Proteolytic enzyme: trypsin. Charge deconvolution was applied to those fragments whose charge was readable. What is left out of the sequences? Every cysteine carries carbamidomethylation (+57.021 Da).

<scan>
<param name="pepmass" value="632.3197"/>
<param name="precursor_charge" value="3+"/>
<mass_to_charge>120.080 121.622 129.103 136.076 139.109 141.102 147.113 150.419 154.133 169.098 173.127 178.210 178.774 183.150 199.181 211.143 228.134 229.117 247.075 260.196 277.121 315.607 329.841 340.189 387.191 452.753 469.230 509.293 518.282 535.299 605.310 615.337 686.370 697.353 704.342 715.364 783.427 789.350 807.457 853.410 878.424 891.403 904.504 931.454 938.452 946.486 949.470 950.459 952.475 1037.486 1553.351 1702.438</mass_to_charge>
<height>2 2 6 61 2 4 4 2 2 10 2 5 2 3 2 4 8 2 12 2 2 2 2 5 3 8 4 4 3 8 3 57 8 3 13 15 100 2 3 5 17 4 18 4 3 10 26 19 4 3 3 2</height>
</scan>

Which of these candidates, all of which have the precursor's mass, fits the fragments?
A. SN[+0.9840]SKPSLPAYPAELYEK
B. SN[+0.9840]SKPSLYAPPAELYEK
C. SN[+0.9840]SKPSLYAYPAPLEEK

C - SN[+0.9840]SKPSLYAYPAPLEEK. Number of matched b and y ions: 2 for A, 5 for B and 9 for C.

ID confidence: 90%
Fragment annotation:
y7+: 783.427
imm(Y): 136.076
y5+: 615.337
b9+: 949.470
b8+: 878.424
b7+: 715.364
y8+: 946.486
int PA: 169.098
y6+: 686.370
y1-H2O+: 129.103
int PLE: 340.189
b9-H2O+: 931.454
y1+: 147.113
int PLEE: 469.230
int PA-CO: 141.102
int PL: 211.143
b7-H2O+: 697.353
int PL-CO: 183.150
y4+: 518.282
y3-H2O+: 387.191